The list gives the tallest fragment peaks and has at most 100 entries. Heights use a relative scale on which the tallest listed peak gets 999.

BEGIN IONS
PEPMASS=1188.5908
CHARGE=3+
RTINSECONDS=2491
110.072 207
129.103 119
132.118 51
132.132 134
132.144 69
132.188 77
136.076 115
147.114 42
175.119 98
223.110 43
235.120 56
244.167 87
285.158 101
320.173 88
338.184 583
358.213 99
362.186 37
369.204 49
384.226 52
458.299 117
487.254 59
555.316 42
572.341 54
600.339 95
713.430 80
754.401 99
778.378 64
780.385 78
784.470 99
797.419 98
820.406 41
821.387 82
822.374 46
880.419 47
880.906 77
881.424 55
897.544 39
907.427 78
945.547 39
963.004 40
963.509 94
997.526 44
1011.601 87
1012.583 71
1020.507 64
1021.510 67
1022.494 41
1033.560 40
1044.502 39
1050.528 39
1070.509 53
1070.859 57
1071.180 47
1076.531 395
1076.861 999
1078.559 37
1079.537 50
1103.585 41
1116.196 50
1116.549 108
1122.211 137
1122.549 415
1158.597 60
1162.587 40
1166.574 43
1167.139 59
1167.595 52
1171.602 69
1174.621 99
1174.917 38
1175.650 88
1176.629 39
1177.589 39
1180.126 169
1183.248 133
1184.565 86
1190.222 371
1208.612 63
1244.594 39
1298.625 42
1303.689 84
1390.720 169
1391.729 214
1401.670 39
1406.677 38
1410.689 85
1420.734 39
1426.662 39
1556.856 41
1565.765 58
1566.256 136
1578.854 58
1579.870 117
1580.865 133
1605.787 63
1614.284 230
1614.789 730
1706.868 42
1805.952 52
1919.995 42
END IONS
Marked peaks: 129.103 (y1-H2O) | 136.076 (imm Y) | 147.114 (y1) | 223.110 (a2) | 235.120 (y4-H2O^2) | 244.167 (y2) | 358.213 (y3) | 384.226 (y7-NH3^2) | 487.254 (y4) | 600.339 (y5) | 713.430 (y6) | 778.378 (b7) | 784.470 (y7) | 880.419 (b15^2) | 897.544 (y8) | 907.427 (b8) | 1011.601 (y9) | 1020.507 (b9) | 1021.510 (b9 13C) | 1303.689 (y11) | 1390.720 (y12) | 1391.729 (y12 13C)
Peptide candidates: {"SYNDKGLELYNQGNYVDSISEYNLALLENPK": 0.90}
Calculated monoisotopic mass: 3562.7104 Da; Backbone bonds with an ion: 15 of 30; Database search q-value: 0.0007; Protein match: Uncharacterized protein (MMP0276, Q6M0J4); Taxon: Methanococcus maripaludis; Measured neutral mass: 3562.751 Da

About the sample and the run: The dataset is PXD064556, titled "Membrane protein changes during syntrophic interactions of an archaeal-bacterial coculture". Species listed for the study: Nitratidesulfovibrio vulgaris str. Hildenborough and Methanococcus maripaludis S2. Sample conditions: material: whole cells; medium: CCMA medium, anaerobic, 37 °C; time: stationary phase. The proteins had been digested by trypsin. Run on Orbitrap Exploris 480, fragmented with HCD.